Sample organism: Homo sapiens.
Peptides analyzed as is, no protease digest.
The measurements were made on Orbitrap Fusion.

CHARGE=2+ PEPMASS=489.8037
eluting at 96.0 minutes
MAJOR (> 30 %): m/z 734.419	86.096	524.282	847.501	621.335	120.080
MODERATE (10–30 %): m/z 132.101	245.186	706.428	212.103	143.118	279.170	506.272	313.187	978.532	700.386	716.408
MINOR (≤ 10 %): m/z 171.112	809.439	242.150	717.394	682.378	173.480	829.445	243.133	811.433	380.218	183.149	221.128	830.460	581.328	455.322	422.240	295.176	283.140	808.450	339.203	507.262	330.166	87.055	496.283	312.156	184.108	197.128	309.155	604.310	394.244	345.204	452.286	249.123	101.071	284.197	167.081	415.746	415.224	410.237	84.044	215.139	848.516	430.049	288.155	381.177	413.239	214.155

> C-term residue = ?
Leucine or isoleucine, i.e. L/I.

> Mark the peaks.
132.10 y1 +L; 245.19 y2 +L; 455.32 y4 +PL; 242.15 b2 +QL; 313.19 b3 +A; 410.24 b4 +P; 524.28 b5 +N; 621.34 b6 +P; 734.42 b7 +L; 847.50 b8 +L; 295.18 b3-H2O; 506.27 b5-H2O; 604.31 b6-NH3; 716.41 b7-H2O; 717.39 b7-NH3; 101.07 a1; 214.16 a2; 706.43 a7; 184.11 int(PN-CO); 212.10 int(PN); 283.14 int(APN); 309.16 int(PNP); 422.24 int(PNPL); 84.04 Q-NH3 immonium; 86.10 L/I immonium; 87.06 N immonium

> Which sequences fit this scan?
  QLAPNPLLL - 0.99
Another precursor seems to contribute: AVIESVTFL, 2+, precursor 489.78. Ions: 171.11 b2; 279.17 y2; 284.20 b3; 380.22 y3; 413.24 b4; 700.39 b7